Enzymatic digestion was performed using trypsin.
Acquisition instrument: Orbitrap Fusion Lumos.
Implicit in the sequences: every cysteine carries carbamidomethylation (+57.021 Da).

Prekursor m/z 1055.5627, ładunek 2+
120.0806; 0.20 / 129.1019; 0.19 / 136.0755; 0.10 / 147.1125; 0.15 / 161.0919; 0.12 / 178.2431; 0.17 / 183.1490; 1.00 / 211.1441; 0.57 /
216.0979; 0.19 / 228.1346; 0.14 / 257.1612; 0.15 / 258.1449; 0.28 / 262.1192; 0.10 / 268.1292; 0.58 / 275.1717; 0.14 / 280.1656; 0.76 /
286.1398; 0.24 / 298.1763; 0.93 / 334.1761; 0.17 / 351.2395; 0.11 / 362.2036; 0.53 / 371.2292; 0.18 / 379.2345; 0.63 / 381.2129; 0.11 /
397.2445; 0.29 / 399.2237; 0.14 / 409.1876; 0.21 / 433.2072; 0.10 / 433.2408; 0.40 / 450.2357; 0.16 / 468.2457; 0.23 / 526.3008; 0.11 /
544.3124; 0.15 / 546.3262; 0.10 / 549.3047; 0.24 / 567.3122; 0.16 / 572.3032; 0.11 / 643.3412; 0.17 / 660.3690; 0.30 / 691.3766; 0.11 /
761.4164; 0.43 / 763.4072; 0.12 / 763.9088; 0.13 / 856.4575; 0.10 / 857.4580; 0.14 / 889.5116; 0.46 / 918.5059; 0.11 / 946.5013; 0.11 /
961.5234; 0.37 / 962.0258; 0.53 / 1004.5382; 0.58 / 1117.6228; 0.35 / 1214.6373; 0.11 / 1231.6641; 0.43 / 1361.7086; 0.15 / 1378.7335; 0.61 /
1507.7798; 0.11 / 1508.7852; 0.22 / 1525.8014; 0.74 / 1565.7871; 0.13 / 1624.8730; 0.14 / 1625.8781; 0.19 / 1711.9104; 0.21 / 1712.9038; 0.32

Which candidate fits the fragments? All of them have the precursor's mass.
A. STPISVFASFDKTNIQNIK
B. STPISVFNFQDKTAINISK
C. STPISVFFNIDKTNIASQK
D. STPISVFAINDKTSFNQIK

Option C, STPISVFFNIDKTNIASQK.

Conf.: 99%
Assignments:
  147.1125 y1+
  275.1717 y2+
  362.2036 y3+
  433.2408 y4+
  546.3262 y5+
  660.3690 y6+
  761.4164 y7+
  889.5116 y8+
  1004.5382 y9+
  1117.6228 y10+
  1231.6641 y11+
  1378.7335 y12+
  1525.8014 y13+
  763.4072 y13++
  1624.8730 y14+
  1711.9104 y15+
  856.4575 y15++
  961.5234 y17++
  286.1398 b3+
  399.2237 b4+
  129.1019 y1-H2O+
  257.1612 y2-H2O+
  643.3412 y6-NH3+
  1214.6373 y11-NH3+
  1361.7086 y12-NH3+
  1507.7798 y13-H2O+
  1508.7852 y13-NH3+
  268.1292 b3-H2O+
  381.2129 b4-H2O+
  468.2457 b5-H2O+
  567.3122 b6-H2O+
  161.0919 a2+
  258.1449 a3+
  371.2292 a4+
  183.1490 internal-PI-CO
  211.1441 internal-PI
  216.0979 internal-TN
  228.1346 internal-NI
  262.1192 internal-FN
  280.1656 internal-PIS-H2O
  298.1763 internal-PIS
  334.1761 internal-SVF
  397.2445 internal-PISV
  409.1876 internal-FFN
  544.3124 internal-PISVF
  120.0806 imm(F)
  763.9088 y13++ isotope
  962.0258 y17++ isotope
  1625.8781 y14+ isotope
  1712.9038 y15+ isotope